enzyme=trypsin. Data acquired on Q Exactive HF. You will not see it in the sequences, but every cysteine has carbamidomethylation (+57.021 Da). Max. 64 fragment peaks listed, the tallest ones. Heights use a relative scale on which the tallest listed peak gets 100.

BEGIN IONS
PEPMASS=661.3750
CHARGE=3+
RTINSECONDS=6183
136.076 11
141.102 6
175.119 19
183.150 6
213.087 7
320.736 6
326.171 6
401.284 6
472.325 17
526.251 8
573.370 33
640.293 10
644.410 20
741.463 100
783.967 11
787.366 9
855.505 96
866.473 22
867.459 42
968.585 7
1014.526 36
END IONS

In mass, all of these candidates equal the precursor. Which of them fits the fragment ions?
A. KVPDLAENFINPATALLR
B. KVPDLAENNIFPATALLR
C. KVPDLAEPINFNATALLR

A, peptide KVPDLAENFINPATALLR.

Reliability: secure
Matched peaks:
741.463  y7
855.505  y8
867.459  b8
1014.526  b9
573.370  y5
644.410  y6
175.119  y1
472.325  y4
640.293  internal PDLAEN
526.251  internal PDLAE
213.087  internal PD
968.585  y9
401.284  y3
326.171  internal PDL